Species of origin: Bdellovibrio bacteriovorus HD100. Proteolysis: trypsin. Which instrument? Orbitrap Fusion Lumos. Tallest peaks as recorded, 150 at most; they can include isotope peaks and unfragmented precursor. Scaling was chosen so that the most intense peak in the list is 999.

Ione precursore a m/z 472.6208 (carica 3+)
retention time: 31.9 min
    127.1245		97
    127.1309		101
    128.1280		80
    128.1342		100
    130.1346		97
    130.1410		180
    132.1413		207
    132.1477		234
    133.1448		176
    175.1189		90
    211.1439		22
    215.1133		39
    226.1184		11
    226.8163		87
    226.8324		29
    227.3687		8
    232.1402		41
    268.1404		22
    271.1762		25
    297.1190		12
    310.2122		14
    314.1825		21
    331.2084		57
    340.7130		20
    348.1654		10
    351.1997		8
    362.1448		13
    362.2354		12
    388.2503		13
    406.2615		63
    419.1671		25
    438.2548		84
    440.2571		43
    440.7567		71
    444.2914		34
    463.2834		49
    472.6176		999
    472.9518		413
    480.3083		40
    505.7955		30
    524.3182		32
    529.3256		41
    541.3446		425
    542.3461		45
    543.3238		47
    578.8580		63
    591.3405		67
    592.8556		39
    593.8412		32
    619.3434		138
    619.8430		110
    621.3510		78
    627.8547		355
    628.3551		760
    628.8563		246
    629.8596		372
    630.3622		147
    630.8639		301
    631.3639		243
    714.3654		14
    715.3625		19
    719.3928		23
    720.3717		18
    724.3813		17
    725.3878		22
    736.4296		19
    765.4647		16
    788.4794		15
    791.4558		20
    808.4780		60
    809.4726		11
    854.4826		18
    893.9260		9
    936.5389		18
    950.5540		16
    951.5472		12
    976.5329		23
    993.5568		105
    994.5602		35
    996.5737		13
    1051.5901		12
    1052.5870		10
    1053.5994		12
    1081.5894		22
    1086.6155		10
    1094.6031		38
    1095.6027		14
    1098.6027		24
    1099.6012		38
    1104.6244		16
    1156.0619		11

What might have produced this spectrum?
1) [TMTpro]-TGQQRPLVGR | 90%

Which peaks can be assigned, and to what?
127.1245 tag reporter, 127.1309 tag reporter, 128.1280 tag reporter, 128.1342 tag reporter, 130.1346 tag reporter, 130.1410 tag reporter, 132.1413 tag reporter, 132.1477 tag reporter, 133.1448 tag reporter, 175.1189 y1, 215.1133 y2-NH3, 232.1402 y2, 271.1762 y5^2+, 310.2122 int. PLV, 314.1825 y3-NH3, 331.2084 y3, 340.7130 y6-NH3^2+, 406.2615 b1, 438.2548 b5^2+, 444.2914 y4, 463.2834 b2, 472.6176 precursor^3+, 472.9518 precursor^3+ isotope, 505.7955 y9^2+, 524.3182 y5-NH3, 541.3446 y5, 542.3461 y5 isotope, 543.3238 b7^2+, 591.3405 b3, 592.8556 b8^2+, 719.3928 b4, 808.4780 y7-NH3, 936.5389 y8-NH3, 993.5568 y9-NH3, 994.5602 y9-NH3 isotope

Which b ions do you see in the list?
b1, b2, b3, b4, b5, b7 and b8.

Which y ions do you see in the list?
y1, y2, y3, y4, y5 and y9.

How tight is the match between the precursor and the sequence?
Calc. m/z 472.6183, error +5.4 ppm.

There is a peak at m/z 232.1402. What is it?
Ion: y2. m/z: 232.1402. Corresponds to the last 2 residues (GR), charge 1+.